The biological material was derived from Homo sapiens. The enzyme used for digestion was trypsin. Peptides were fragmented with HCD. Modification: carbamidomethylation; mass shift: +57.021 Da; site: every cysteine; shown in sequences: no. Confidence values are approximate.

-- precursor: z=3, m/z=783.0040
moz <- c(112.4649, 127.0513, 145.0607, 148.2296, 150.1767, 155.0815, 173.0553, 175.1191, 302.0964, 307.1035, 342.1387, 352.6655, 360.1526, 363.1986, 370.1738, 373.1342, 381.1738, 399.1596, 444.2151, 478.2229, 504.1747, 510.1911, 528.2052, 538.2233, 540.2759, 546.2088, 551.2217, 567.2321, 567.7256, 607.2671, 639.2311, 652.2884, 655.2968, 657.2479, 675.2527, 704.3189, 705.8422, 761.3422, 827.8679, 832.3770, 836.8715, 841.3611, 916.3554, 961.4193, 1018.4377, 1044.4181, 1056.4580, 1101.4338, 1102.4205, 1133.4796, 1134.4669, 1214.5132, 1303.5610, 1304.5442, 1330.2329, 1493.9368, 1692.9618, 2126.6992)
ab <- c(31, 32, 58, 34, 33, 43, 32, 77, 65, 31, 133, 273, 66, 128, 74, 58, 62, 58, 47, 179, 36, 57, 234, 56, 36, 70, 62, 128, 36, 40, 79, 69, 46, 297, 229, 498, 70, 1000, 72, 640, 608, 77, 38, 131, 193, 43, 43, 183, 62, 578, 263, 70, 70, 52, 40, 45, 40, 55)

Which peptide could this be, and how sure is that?
SGGGTGEEPGSQGLN(deam)GEAGPEDSTR
How sure: 0.99
Other contenders: -

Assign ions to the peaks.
{"b2-18": 127.0513, "b2": 145.0607, "internal-PG": 155.0815, "internal-N(deam)G": 173.0553, "y1": 175.1191, "internal-N(deam)GE": 302.0964, "b5-18": 342.1387, "y6(2+)": 352.6655, "b5": 360.1526, "y3": 363.1986, "internal-PGSQ": 370.1738, "internal-N(deam)GEA": 373.1342, "y7(2+)": 381.1738, "b6-18": 399.1596, "y4": 478.2229, "b7-18": 528.2052, "internal-PGSQGL": 540.2759, "b7": 546.2088, "y11(2+)": 567.2321, "y5": 607.2671, "y13(2+)": 652.2884, "b8-18": 657.2479, "b8": 675.2527, "y6": 704.3189, "y7": 761.3422, "y17-18(2+)": 827.8679, "y8": 832.3770, "y17(2+)": 836.8715, "b11": 916.3554, "y9": 961.4193, "y10": 1018.4377, "b12": 1044.4181, "b13": 1101.4338, "y11": 1133.4796, "b14": 1214.5132, "y13": 1303.5610}

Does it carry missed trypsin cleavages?
None were missed.

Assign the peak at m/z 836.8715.
The peak at m/z 836.8715 comes from y17(2+), that is, the last 17 residues (PGSQGLNGEAGPEDSTR), charge 2+.

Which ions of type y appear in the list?
y1, y3, y4, y5, y6, y7, y8, y9, y10, y11, y13 and y17.

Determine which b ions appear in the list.
b2, b5, b7, b8, b11, b12, b13 and b14.